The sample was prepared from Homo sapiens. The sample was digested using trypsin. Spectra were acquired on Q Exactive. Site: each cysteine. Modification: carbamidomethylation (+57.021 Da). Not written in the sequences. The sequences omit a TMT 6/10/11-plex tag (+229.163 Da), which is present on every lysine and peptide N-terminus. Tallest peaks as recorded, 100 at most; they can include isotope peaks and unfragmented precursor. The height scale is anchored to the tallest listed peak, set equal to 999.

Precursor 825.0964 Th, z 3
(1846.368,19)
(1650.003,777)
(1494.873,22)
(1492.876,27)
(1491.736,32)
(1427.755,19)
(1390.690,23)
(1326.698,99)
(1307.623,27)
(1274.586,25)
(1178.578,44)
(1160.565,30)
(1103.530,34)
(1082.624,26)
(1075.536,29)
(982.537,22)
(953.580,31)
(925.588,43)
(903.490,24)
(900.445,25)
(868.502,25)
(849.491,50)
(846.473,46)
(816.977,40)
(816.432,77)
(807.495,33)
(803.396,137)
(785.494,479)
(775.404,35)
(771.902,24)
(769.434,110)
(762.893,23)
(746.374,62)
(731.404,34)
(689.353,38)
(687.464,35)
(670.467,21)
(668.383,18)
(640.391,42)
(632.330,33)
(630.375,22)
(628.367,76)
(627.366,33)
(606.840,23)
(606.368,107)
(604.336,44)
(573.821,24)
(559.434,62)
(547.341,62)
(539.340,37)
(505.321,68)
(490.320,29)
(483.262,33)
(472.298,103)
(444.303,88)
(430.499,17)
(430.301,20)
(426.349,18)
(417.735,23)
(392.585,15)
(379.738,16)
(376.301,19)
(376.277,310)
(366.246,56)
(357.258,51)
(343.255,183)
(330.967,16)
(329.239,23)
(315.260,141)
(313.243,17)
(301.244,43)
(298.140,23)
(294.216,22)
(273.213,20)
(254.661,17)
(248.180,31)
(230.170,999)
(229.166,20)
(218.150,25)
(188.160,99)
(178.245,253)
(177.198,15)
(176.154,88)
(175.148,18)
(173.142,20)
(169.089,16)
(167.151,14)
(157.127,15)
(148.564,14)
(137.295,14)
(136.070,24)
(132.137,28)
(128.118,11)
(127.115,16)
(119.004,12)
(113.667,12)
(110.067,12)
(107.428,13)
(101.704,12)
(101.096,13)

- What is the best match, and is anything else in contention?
  KM(+15.99)DPAEEDTNVYTEK [99%]

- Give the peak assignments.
  376.277 -> y1, 505.321 -> y2, 606.368 -> y3, 769.434 -> y4, 868.502 -> y5, 982.537 -> y6, 294.216 -> b1++, 849.491 -> b3, 573.821 -> b6++, 1390.690 -> b8, 1491.736 -> b9, 746.374 -> b9++, 803.396 -> b10++, 483.262 -> y6-NH3++, 670.467 -> b2-CH4SO, 785.494 -> b3-CH4SO, 953.580 -> b5-CH4SO, 1082.624 -> b6-CH4SO, 1326.698 -> b8-CH4SO, 559.434 -> a1, 230.170 -> tag ion

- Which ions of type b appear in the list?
  b1, b3, b6, b8, b9 and b10.

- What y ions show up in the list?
  y1, y2, y3, y4, y5 and y6.